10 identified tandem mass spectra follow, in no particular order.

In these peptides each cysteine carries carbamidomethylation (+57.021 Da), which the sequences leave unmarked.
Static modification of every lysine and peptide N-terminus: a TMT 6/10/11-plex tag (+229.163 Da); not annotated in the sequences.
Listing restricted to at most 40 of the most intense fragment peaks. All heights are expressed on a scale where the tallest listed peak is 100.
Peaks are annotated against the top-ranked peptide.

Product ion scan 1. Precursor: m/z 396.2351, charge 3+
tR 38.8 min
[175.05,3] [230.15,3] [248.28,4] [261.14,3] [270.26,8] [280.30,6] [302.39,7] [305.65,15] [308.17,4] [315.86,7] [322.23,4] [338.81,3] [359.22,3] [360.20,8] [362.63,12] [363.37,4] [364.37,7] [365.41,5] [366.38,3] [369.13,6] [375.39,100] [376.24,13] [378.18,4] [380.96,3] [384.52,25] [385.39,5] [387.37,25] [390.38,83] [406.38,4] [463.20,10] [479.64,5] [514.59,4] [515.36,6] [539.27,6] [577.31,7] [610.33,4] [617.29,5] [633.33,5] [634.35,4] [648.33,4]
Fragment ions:
376.24  y1 +K
463.20  y2 +S
577.31  y3 +N
648.33  y4 +A
360.20  y5(2+) +A
539.27  b3 +HTA
270.26  b3(2+)
610.33  b4 +A
305.65  b4(2+)
362.63  b5(2+) +N
359.22  y1-17
390.38  precursor-18(3+)
Candidate: HTAANSK (0.98)

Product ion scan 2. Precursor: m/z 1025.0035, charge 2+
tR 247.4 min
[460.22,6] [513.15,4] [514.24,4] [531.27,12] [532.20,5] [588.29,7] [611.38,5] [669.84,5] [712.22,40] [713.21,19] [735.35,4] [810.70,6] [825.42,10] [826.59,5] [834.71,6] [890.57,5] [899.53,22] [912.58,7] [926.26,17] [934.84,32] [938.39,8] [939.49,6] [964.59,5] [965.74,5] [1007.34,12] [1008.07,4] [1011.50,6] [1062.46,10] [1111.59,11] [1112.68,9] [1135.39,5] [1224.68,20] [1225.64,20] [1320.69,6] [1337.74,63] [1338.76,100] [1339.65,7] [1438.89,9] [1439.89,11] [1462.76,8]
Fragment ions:
611.38  y5
712.22  y6 +T
825.42  y7 +I
938.39  y8 +L
588.29  b4
735.35  b5 +F
964.59  b7 +DN
1111.59  b8 +F
1224.68  b9 +L
1337.74  b10 +I
1438.89  b11 +T
1320.69  b10-17
713.21  y6 isotope
826.59  y7 isotope
939.49  y8 isotope
1112.68  b8 isotope
Candidate: SGTIFDNFLITNDEAY (0.90)

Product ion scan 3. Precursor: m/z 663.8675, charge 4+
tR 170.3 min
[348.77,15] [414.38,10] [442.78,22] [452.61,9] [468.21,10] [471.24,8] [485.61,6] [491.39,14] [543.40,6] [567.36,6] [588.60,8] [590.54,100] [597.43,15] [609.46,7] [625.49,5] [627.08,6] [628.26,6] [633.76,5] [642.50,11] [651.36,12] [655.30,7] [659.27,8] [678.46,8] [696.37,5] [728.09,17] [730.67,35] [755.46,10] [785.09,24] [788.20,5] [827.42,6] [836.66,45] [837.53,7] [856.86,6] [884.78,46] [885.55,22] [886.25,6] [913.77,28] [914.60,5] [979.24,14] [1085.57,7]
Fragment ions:
625.49  y9(2+)
730.67  y11(2+) +PI
788.20  y12(2+) +D
836.66  y13(2+) +P
884.78  y14(2+) +P
590.54  y14(3+)
913.77  y15(2+) +G
609.46  y15(3+)
979.24  y16(2+) +M
468.21  b2 +TH
567.36  b3 +V
696.37  b4 +E
348.77  b4(2+)
827.42  b5 +M
414.38  b5(2+)
442.78  b6(2+) +G
491.39  b7(2+) +P
597.43  b9(2+) +PD
678.46  b4-18
Candidate: THVEMGPPDPILGVTEAFKR (0.99)

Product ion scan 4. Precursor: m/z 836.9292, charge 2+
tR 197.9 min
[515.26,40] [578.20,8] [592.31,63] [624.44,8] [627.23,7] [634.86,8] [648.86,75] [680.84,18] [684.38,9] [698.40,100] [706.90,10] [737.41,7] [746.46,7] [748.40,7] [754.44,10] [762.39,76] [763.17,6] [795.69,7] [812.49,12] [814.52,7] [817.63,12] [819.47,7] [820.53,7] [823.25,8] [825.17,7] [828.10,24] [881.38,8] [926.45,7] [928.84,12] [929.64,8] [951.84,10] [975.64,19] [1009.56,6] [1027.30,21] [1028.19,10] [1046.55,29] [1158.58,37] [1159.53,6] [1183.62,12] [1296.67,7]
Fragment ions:
627.23  y5
698.40  y6 +A
1158.58  y10
515.26  b3 +LGD
812.49  b6 +PAE
975.64  b7 +Y
1046.55  b8 +A
1183.62  b9 +H
592.31  b9(2+)
1296.67  b10 +L
648.86  b10(2+)
762.39  b12(2+) +VQ
828.10  precursor-18(2+)
1159.53  y10 isotope
Candidate: LGDPAEYAHLVQM (0.99)

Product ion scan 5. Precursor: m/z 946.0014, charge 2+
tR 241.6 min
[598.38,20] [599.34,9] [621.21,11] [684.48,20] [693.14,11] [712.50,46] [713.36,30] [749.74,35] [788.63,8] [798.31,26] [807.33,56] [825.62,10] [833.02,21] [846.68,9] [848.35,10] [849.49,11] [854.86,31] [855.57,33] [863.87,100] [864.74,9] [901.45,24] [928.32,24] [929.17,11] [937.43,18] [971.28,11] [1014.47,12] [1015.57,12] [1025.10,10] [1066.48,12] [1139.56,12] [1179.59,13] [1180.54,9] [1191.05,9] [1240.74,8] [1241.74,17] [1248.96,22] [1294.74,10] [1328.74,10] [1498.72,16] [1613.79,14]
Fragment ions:
1179.59  y11
598.38  b4
712.50  b5 +N
1139.56  b9
1240.74  b10 +T
848.35  y8-18
849.49  y8-17
684.48  a5
599.34  b4 isotope
1180.54  y11 isotope
Candidate: LAALNPESNTSGLDIF (0.90)

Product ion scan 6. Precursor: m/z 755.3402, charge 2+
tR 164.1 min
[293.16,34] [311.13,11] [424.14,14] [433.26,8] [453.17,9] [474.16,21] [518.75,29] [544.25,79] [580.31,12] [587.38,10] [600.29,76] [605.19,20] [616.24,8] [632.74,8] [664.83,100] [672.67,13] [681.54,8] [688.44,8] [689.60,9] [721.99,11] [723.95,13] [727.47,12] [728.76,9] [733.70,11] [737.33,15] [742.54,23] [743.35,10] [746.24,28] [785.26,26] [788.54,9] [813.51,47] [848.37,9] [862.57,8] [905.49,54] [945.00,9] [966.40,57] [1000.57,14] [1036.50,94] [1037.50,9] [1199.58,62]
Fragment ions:
311.13  y2 +EY
474.16  y3 +Y
605.19  y4 +M
966.40  y7 +PTY
544.25  b4
742.54  b6 +PT
905.49  b7 +Y
1036.50  b8 +M
1199.58  b9 +Y
293.16  y2-18
746.24  precursor-18(2+)
743.35  b6 isotope
Candidate: DAGAPTYMYEY (0.99)

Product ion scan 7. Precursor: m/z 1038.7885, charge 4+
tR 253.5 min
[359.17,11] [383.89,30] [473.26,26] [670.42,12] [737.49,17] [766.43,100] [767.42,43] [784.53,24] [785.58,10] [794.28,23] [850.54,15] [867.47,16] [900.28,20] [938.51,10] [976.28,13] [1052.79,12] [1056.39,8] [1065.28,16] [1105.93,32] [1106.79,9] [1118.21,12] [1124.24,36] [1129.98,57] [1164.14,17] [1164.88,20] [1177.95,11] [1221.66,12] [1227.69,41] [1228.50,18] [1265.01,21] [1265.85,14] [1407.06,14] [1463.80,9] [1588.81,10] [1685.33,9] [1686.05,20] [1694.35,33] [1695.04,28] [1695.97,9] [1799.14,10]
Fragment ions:
359.17  y3 +PSR
473.26  y4 +N
766.43  y7 +PPV
383.89  y7(2+)
867.47  y8 +T
1056.39  y20(2+)
1177.95  y22(2+) +DQ
670.42  b4
784.53  b5 +N
737.49  b11(2+)
1065.28  b17(2+)
1164.14  b19(2+) +VV
1221.66  b20(2+) +N
1265.01  b21(2+) +S
1407.06  b24(2+) +GNL
1694.35  b29(2+)
1105.93  b18-18(2+)
850.54  y8-17 or b13(2+)
767.42  y7 isotope
785.58  b5 isotope
Candidate: TLILNPDNSFEILVDQSVVNSGNLLNDMTPPVNPSR (0.90)

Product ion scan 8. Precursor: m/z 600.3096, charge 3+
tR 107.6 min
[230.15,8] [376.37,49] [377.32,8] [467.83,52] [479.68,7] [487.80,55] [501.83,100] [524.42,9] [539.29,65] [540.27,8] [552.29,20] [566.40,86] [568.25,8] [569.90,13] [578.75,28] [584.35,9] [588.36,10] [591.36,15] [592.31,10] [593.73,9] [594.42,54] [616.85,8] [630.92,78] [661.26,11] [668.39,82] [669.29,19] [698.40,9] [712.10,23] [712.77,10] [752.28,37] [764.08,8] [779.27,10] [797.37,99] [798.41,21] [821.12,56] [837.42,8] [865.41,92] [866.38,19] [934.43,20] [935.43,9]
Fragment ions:
376.37  y1 +K
539.29  y2 +Y
668.39  y3 +E
797.37  y4 +E
934.43  y5 +H
467.83  y5(2+)
524.42  y6(2+) +L
752.28  b4
865.41  b5 +L
501.83  b6(2+) +H
566.40  b7(2+) +E
630.92  b8(2+) +E
712.77  b9(2+) +Y
594.42  precursor-18(3+)
540.27  y2 isotope
669.29  y3 isotope
798.41  y4 isotope
866.38  b5 isotope
935.43  y5 isotope
Candidate: FSQCLHEEYK (0.99)

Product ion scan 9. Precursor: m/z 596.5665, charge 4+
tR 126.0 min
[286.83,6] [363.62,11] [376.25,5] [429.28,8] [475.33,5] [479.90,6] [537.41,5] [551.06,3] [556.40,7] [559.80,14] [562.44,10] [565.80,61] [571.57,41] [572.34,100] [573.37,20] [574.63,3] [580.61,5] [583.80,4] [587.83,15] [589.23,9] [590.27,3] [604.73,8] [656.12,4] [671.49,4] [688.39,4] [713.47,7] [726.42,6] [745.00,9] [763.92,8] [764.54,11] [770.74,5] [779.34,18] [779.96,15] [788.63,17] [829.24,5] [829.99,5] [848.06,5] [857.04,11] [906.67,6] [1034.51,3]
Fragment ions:
376.25  y1 +K
475.33  y2 +V
572.34  y3 +P
286.83  y3(2+)
671.49  y4 +V
656.12  y10(2+)
713.47  y11(2+) +D
763.92  y12(2+) +T
589.23  b3 +MLD
726.42  b4 +H
363.62  b4(2+)
429.28  b5(2+) +M
479.90  b6(2+) +T
537.41  b7(2+) +D
587.83  b8(2+) +T
688.39  b10(2+) +SN
745.00  b11(2+) +I
788.63  b12(2+) +S
857.04  b13(2+) +H
571.57  b13(3+)
906.67  b14(2+) +V
779.34  b12-18(2+)
565.80  b13-18(3+)
573.37  y3 isotope
590.27  b3 isotope
Candidate: MLDHMTDTSNISHVPVK (0.99)

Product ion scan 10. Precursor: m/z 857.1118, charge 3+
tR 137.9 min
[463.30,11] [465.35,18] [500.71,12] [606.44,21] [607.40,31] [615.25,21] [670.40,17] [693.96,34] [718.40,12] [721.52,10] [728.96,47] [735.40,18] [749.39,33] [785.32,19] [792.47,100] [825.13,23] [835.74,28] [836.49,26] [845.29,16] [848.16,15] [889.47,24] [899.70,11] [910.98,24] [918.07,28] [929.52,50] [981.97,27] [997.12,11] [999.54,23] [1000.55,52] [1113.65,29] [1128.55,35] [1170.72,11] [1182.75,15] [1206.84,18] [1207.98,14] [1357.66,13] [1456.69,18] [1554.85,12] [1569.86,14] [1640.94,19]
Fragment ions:
463.30  y2 +SK
607.40  y4 +GS
735.40  y5 +Q
792.47  y6 +G
929.52  y7 +H
465.35  y7(2+)
1000.55  y8 +A
1113.65  y9 +I
721.52  y12(2+) +TQV
910.98  y15(2+) +SYE
997.12  y17(2+) +GD
749.39  b5
836.49  b6 +S
999.54  b7 +Y
1128.55  b8 +E
1357.66  b10 +TQ
1456.69  b11 +V
728.96  b11(2+)
1569.86  b12 +I
1640.94  b13 +A
889.47  b14(2+) +H
918.07  b15(2+) +G
981.97  b16(2+) +Q
718.40  y5-17
670.40  b10-18(2+)
606.44  a4
500.71  y8(2+) or b7(2+)
Candidate: SLFGDSYETQVIAHGQGSSK (0.99)

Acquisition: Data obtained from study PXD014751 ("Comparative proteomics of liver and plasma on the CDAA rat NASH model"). Species sampled: Rattus norvegicus. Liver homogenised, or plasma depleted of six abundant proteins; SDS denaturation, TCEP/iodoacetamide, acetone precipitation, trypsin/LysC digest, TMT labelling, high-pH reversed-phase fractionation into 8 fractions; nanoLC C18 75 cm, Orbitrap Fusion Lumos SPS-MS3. Experimental condition: strain: Han Wistar (RjHan:WI); time: 12 weeks on diet; diet: CDAA and CSAA animals mixed in one TMT plex. Digestion enzyme: trypsin. Tandem mass spectra were obtained on Orbitrap Fusion Lumos by means of CID fragmentation. Fragments were measured at unit resolution, so match them within 0.5 m/z.